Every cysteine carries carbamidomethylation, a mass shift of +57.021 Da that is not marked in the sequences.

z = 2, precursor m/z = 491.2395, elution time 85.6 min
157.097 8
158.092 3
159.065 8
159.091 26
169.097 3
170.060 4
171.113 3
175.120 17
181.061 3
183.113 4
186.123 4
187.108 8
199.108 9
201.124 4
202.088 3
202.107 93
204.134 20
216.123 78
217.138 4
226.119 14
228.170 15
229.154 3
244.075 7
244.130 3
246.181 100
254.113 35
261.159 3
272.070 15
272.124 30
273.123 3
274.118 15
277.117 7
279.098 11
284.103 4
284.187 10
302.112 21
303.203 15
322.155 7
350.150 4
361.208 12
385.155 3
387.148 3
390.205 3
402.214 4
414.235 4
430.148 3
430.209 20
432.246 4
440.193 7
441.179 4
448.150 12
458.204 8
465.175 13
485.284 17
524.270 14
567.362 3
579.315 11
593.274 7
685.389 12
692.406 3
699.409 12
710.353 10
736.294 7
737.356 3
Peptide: [+27.9949]-KDWYDVK
Chance of being right: 60%
Other possibilities: K[+27.9949]DWYDVK, 30%
Annotated peaks for the first candidate: y2 at 246.181, b2-H2O at 254.113, b2 at 272.124, imm W at 159.091, a3 at 430.209, y2-H2O at 228.170, y4 at 524.270, int DWY at 465.175, y3 at 361.208, y5 at 710.353, b1 at 157.097, b3 at 458.204, b3-H2O at 440.193, b5 at 736.294, b3-NH3 at 441.179, a2 at 244.130, y2-NH3 at 229.154

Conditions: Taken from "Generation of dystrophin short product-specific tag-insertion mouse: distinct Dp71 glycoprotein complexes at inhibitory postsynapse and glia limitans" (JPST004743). The material is from Mus musculus. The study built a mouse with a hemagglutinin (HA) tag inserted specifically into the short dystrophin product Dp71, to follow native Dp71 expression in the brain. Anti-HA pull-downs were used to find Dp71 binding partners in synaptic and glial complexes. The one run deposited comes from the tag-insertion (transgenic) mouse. The proteins had been digested by trypsin. Instrument and fragmentation method: Q Exactive, HCD.